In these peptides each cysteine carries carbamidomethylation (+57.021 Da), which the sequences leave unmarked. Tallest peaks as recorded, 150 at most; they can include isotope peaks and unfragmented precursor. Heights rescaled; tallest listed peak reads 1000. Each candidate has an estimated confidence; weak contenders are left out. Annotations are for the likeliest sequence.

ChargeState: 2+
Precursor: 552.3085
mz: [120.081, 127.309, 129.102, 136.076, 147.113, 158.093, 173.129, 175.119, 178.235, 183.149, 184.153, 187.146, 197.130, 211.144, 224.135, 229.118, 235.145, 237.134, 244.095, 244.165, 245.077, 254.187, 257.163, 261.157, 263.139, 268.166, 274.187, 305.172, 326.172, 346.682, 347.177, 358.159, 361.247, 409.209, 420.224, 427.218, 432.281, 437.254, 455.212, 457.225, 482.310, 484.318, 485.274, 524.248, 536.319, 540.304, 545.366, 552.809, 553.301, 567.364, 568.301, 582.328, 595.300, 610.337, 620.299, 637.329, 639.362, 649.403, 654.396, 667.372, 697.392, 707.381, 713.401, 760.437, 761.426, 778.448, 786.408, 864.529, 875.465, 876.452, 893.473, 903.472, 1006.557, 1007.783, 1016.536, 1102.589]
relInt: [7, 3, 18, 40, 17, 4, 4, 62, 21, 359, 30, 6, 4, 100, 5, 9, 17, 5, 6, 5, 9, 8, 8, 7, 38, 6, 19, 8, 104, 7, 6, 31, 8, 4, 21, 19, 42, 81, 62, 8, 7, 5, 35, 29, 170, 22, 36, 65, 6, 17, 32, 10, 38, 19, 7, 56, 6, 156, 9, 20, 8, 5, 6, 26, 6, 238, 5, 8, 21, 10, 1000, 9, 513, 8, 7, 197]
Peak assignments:
175.119 → y1
274.187 → y2
437.254 → y3
536.319 → y4
649.403 → y5
778.448 → y6
893.473 → y7
1006.557 → y8
211.144 → b2
326.172 → b3
455.212 → b4
568.301 → b5
667.372 → b6
158.093 → y1-NH3
257.163 → y2-NH3
420.224 → y3-NH3
760.437 → y6-H2O
761.426 → y6-NH3
875.465 → y7-H2O
876.452 → y7-NH3
183.149 → a2
427.218 → a4
540.304 → a5
229.118 → internal LD
235.145 → internal VY-CO
245.077 → internal DE
263.139 → internal VY
358.159 → internal LDE
136.076 → Y immonium
184.153 → a2 M+1
Best hit: PLDELVYVR
How sure: firm
Modifications: none
Chemical formula: C51H82N12O15
Backbone bonds with an ion: 8 of 8
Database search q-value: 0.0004
Protein: Uncharacterized protein LOC113495595 isoform X1 (LOC113495595, A0A7E5VPD6)
Residues: 94-102
Organism: Trichoplusia ni
Precursor neutral mass: 1102.602 Da
Specificity: one end was not made by the enzyme
Stretches of unproven order: none

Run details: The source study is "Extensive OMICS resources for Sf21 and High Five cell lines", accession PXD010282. Organisms in this study: Spodoptera frugiperda and Trichoplusia ni. Proteins were proteolysed with trypsin. The peak lists were processed by MaxQuant, which moves fragments of known charge to their 1+ m/z.